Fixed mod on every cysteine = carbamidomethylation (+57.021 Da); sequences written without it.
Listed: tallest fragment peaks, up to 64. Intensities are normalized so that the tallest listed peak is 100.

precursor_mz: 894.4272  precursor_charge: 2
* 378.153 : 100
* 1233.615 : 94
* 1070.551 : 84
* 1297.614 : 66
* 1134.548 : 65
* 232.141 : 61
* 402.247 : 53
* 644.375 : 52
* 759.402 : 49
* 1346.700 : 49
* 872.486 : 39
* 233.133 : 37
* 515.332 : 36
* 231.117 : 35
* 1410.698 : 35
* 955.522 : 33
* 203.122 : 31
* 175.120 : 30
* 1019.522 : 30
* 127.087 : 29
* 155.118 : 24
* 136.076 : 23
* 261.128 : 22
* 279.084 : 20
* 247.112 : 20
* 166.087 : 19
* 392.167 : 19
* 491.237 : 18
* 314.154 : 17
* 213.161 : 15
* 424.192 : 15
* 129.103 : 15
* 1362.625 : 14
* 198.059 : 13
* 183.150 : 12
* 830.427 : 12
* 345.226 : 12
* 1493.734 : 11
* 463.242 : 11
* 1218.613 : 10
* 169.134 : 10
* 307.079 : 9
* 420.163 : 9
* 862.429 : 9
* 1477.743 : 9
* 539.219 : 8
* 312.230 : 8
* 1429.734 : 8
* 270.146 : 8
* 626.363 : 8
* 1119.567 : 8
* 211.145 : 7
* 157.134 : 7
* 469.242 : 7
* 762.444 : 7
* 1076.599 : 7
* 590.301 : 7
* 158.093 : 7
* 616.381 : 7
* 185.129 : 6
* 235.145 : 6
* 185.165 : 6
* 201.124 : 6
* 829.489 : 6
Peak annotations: 136.08 imm Y; 158.09 y(1)-NH3; 175.12 y(1); 203.12 a(2); 231.12 b(2); 232.14 y(2); 233.13 M[Oxidation]L-CO internal; 261.13 M[Oxidation]L internal; 279.08 MM[Oxidation] internal; 314.15 b(3)-CH4SO; 345.23 y(3); 378.15 b(3); 392.17 MM[Oxidation]L internal; 402.25 y(4); 424.19 M[Oxidation]LY internal; 463.24 a(4); 491.24 b(4); 515.33 y(5); 539.22 M[Oxidation]LYD internal; 590.30 b(5)-CH4SO; 626.36 y(6)-H2O; 644.38 y(6); 759.40 y(7); 862.43 parent-CH4SO^2+; 872.49 y(8); 955.52 y(9)-CH4SO; 1019.52 y(9); 1070.55 y(10)-CH4SO; 1134.55 y(10); 1233.62 y(11)-CH4SO; 1297.61 y(11); 1346.70 y(12)-CH4SO; 1410.70 y(12); 1493.73 y(13)-CH4SO
Possible identities:
1. VMM[Oxidation]LYDM[Oxidation]LDELGIGR (leaning, 70%)
2. VM[Oxidation]MLYDM[Oxidation]LDELGIGR (doubtful, 25%)
Too few site-determining ions to place the modification firmly.
Taxon: Methanococcus maripaludis
Neutral mass: 1786.840 Da

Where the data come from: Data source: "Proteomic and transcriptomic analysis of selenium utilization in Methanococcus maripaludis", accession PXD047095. Sample from Methanococcus maripaludis. Sample conditions: strain: JJ (DSM 2067); genome: CP026606; material: cells; medium: McSe medium. enzyme=trypsin. Fragmentation by HCD; spectra measured on Q Exactive.